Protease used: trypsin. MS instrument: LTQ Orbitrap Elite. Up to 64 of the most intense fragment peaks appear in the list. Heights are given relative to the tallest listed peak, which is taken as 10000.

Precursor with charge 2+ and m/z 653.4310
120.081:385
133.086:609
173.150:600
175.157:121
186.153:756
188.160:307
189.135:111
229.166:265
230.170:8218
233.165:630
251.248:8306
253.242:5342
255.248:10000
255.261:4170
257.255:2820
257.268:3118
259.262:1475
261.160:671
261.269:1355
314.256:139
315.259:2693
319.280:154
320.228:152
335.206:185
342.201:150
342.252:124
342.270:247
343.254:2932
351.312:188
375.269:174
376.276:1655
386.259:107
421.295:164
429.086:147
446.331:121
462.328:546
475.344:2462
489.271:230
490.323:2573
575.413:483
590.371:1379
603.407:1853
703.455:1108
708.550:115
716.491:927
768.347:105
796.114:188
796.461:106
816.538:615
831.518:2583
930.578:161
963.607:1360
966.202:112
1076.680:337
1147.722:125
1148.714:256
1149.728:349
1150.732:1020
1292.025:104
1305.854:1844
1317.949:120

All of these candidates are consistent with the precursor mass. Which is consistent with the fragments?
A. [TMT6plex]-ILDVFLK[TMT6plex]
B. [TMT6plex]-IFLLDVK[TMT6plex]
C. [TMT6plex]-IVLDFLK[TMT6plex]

Final answer: B, [TMT6plex]-IFLLDVK[TMT6plex]. Matched fragment ions of the b and y series: 4 for A, 12 for B and 4 for C.

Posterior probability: 95%
Fragment ions: 120.081: F immonium | 230.170: cleaved tag | 315.259: a1 | 342.201: internal LLD | 343.254: b1 | 376.276: y1 | 462.328: a2 | 475.344: y2 | 489.271: internal FLLD | 490.323: b2 | 575.413: a3 | 590.371: y3 | 603.407: b3 | 703.455: y4 | 716.491: b4 | 816.538: y5 | 831.518: b5 | 930.578: b6 | 963.607: y6 | 1305.854: p